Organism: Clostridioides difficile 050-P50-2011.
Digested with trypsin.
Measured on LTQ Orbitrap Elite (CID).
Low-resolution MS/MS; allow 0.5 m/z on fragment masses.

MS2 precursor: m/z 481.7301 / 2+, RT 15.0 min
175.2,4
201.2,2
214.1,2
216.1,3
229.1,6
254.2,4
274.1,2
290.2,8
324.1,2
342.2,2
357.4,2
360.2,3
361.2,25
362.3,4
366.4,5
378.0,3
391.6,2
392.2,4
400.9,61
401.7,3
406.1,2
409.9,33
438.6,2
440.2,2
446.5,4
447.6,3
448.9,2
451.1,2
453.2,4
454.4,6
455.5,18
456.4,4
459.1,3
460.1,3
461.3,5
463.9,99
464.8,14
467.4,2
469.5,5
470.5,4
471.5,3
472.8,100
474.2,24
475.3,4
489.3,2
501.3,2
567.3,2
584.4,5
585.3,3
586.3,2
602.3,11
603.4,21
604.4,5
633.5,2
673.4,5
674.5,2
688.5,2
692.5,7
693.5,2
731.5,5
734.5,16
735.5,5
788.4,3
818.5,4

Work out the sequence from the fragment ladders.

The precursor at m/z 481.7301, charge 2+, has a neutral mass of 961.446 Da.

y series from the C-terminal end, starting value H2O + H+ (19.018):
y1 175.2: +156.2 = R
y2 290.2: +115.0 = D
y3 361.2: +71.0 = A
y4 474.2: +113.0 = L/I
y5 603.4: +129.2 = E
y6 731.5: +128.1 = K/Q
y7 818.5: +87.0 = S
Spacing between the final y ion and MH+: 144.0 = possibly G + S (order not shown)

In the b series, reading runs from the N-terminus and begins at a proton (1.007):
b? 360.2: +359.2 = a gap (residues unknown)
b? 602.3: +242.1 = possibly E + L/I, or K/Q + N (order not shown)
b? 673.4: +71.1 = A
b? 788.4: +115.0 = D
Beyond the last b ion, up to the whole peptide (MH+, less water): 156.0 = R

What the steps support is <gap 144.0>S(K/Q)ELADR; they leave the rest open. Each L may be isoleucine.

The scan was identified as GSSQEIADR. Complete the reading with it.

144.0: GS, 144.053 by calculation
Its calculated mass is 961.446 Da, and the precursor gives 961.446.

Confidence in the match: 99%
Matched peaks: 175.2 y1 | 214.1 b3-H2O | 290.2 y2 | 342.2 b4-H2O | 360.2 b4 | 361.2 y3 | 362.3 y3+i | 400.9 y7-H2O^2 | 409.9 y7^2 | 472.8 precursor-H2O^2 | 474.2 y4 | 475.3 y4+i | 584.4 b6-H2O | 602.3 b6 | 603.4 y5 | 604.4 y5+i | 673.4 b7 | 674.5 b7+i | 731.5 y6 | 788.4 b8 | 818.5 y7